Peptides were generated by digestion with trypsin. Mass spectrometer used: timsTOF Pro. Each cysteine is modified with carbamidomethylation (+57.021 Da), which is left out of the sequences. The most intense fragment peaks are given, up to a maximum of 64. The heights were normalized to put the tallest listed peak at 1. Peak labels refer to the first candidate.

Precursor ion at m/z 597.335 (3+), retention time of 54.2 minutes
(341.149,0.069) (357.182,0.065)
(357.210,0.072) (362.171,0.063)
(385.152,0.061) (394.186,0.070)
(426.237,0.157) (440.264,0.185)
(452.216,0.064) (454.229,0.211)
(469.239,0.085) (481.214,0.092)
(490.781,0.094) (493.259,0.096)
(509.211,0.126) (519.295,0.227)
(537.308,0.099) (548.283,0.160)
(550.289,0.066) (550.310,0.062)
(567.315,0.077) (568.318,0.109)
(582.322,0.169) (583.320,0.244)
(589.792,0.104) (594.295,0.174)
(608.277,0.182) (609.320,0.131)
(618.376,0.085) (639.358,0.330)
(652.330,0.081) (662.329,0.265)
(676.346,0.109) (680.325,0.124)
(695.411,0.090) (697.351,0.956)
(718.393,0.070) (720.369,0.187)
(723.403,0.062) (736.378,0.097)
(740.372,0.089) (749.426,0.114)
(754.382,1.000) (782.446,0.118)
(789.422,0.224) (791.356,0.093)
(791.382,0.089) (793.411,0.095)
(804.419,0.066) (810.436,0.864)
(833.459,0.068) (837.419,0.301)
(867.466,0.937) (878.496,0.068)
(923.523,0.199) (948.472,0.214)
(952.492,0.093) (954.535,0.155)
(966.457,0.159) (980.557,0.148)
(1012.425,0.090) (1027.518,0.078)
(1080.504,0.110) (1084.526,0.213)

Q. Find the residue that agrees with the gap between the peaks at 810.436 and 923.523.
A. That is a gap of 113.087, so it matches leucine or isoleucine (L/I) (residue mass 113.084).

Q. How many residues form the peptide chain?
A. 16 residues.

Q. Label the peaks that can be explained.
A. y7 at 754.38; b6 at 697.35; y8 at 867.47; b7 at 810.44; y6 at 639.36; b5 at 583.32; internal PENI at 454.23; b8 at 923.52; y4 at 440.26; y9 at 980.56; b6-17 at 680.33; a7 at 782.45; y5 at 568.32; y7-18 at 736.38; b7-17 at 793.41; y9^2 at 490.78; internal KPEN at 469.24; b10-18^2 at 567.32; b3 at 357.21; internal AQGH at 394.19; internal PEN at 341.15

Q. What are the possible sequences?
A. DLKPENILLDAQGHVK (0.99)

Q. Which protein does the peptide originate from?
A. Ribosomal protein S6 kinase (XAT740_LOCUS31497, A0A815HGX3, Adineta ricciae), residues 211 to 226; it is shared, with other genes numbering 10.

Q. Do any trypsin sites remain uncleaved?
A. None present.